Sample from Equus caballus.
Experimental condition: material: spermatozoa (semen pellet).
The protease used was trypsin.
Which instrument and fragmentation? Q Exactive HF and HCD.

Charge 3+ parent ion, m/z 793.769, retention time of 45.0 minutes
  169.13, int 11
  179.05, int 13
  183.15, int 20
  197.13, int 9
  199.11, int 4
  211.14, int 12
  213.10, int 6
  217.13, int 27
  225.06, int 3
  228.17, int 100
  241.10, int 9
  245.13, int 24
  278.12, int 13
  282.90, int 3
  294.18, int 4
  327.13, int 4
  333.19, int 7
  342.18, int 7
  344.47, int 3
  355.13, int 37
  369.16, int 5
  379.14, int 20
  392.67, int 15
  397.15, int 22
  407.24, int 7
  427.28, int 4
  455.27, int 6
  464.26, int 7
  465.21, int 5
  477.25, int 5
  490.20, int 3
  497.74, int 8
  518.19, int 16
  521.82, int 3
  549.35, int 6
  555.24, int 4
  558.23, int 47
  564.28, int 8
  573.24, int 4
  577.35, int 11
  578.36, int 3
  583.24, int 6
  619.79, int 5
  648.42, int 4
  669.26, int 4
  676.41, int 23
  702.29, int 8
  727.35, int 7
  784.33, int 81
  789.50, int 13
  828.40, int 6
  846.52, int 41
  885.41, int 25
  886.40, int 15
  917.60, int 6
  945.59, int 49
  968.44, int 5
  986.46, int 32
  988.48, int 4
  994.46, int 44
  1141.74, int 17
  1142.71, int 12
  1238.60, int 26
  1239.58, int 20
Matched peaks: 558.23 y5 | 784.33 y7 | 392.67 y7^2 | 994.46 y9 | 497.74 y9^2 | 1238.60 y11 | 619.79 y11^2 | 407.24 b4 | 464.26 b5 | 577.35 b6 | 676.41 b7 | 789.50 b8 | 846.52 b9 | 945.59 b10 | 521.82 b11^2 | 669.26 y6-H2O | 549.35 a6 | 648.42 a7 | 294.18 int(PVP) | 342.18 int(PFP) | 455.27 int(PFPI)
Best candidate: AVVHGIVLGVPVPFPIPEPD[Dehydrated]GC[Carbamidomethyl]K
Confidence in the match: toss-up, 45%
Could also be: other, toss-up, 55%
Precursor neutral mass: 2378.285 Da